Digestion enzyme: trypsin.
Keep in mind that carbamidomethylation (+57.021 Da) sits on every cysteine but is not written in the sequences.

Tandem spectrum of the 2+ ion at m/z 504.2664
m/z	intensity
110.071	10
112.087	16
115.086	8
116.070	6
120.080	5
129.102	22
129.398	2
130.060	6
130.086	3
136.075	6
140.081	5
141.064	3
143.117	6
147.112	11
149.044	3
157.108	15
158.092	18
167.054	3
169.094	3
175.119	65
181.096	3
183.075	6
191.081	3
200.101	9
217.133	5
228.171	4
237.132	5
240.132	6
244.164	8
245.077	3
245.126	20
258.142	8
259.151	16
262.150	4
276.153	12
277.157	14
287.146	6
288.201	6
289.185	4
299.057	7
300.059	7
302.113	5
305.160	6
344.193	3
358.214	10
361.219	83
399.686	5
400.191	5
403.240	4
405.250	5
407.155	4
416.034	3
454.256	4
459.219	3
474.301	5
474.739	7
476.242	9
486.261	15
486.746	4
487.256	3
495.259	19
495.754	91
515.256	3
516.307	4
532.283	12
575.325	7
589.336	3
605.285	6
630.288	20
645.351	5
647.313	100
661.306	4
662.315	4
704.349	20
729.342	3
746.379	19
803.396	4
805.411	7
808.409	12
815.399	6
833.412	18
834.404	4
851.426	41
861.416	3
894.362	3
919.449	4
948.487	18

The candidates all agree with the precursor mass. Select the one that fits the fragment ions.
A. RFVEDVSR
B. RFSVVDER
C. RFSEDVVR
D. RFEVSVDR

Answer: A
Per candidate, the matched b and y ions number 12 for A, 5 for B, 4 for C and 7 for D.

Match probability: 99%
Fragment annotation: 112.087 (Imm-R-NH3); 120.080 (Imm-F); 157.108 (y_1-H2O); 158.092 (y_1-NH3); 175.119 (y_1); 245.077 (int(ED)); 245.126 (y_2-NH3); 262.150 (y_2); 287.146 (b_2-NH3); 344.193 (y_3-NH3); 361.219 (y_3); 403.240 (b_3); 459.219 (y_4-NH3); 476.242 (y_4); 495.259 (p-H2O^2); 495.754 (p-NH3^2); 515.256 (b_4-NH3); 532.283 (b_4); 605.285 (y_5); 630.288 (b_5-NH3); 647.313 (b_5); 704.349 (y_6); 746.379 (b_6); 805.411 (a_7); 815.399 (b_7-H2O); 833.412 (b_7); 834.404 (y_7-NH3); 851.426 (y_7)